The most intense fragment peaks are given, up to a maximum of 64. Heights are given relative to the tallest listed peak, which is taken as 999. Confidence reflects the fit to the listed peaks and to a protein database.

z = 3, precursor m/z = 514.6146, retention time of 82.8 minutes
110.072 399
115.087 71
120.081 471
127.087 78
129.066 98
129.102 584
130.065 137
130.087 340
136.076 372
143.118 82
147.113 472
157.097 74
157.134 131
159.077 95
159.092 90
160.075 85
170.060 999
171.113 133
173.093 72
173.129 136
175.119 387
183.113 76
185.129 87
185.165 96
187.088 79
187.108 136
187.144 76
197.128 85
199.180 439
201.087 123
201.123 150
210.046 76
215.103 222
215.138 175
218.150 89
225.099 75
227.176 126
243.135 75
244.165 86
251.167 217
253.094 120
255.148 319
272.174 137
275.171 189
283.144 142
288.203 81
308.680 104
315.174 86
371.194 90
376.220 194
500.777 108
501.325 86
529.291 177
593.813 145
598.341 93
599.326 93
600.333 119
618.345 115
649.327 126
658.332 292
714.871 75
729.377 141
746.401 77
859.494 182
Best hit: IIEEGAAELDGRLR (confidence 99%)
Mods: none
Theoretical neutral mass: 1540.8209 Da
Share of listed intensity explained: 23%
Backbone bonds with an ion: 9 of 13
Protein: Disks large homolog 1 (dlg-1, G5ECY0)
Precursor neutral mass: 1540.822 Da
Order not fixed by the main ion series: A6-L9, G11-R12
Fragment assignments:
m/z 175.12: y1
m/z 288.20: y2
m/z 501.33: y4
m/z 251.17: y4^2
m/z 308.68: y5^2
m/z 500.78: y9^2
m/z 529.29: y10^2
m/z 593.81: y11^2
m/z 658.33: y12^2
m/z 714.87: y13^2
m/z 227.18: b2
m/z 598.34: y5-H2O
m/z 599.33: y5-NH3
m/z 649.33: y12-H2O^2
m/z 199.18: a2

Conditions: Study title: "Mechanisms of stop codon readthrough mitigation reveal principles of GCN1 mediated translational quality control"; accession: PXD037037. Species listed for the study: Caenorhabditis elegans and Homo sapiens. Digested with trypsin. Peptides were fragmented with HCD and the spectra were recorded on Q Exactive HF.